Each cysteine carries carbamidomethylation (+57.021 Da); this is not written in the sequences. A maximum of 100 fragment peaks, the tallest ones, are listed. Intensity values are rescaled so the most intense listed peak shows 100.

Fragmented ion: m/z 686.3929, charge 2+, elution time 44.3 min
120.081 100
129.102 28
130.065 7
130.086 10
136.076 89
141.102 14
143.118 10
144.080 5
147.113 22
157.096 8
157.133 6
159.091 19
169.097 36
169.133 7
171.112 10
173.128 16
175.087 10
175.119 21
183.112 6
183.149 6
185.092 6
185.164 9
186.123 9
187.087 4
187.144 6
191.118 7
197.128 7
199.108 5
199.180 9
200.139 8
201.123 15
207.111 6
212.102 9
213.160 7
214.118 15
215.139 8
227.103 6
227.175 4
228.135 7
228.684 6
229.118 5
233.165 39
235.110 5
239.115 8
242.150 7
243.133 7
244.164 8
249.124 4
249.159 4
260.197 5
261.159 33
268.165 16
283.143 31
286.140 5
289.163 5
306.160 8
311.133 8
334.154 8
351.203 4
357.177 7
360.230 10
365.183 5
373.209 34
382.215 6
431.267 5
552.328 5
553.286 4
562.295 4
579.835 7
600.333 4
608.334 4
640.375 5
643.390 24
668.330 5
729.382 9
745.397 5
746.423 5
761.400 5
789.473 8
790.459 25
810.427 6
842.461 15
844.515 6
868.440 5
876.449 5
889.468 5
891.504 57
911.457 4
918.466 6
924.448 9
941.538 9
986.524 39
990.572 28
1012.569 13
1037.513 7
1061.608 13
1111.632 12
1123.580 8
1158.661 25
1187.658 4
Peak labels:
imm(F) 120.081
y9 891.504
y10 990.572
y12 1158.661
y8 790.459
y7 643.390
y1 175.119
int(PAV) 268.165
b2 214.118
y11 1061.608
a2 186.123
y12^2+ 579.835
int(GAL) 242.150
int(IGG) 228.135
b4-NH3 365.183
y3 289.163
Potential peptides:
* VNPAVTFGALIGGR (85%)
* VNPAVTFGALLGGR (10%)
I/L variants: identical fragment masses.
Modifications: none | Share of listed intensity explained: 29% | Precursor neutral mass: 1370.771 Da | Residues whose order the peaks leave open: V1-N2, G8-I11

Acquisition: Peptides were generated by digestion with trypsin. Measured on Q Exactive HF (HCD).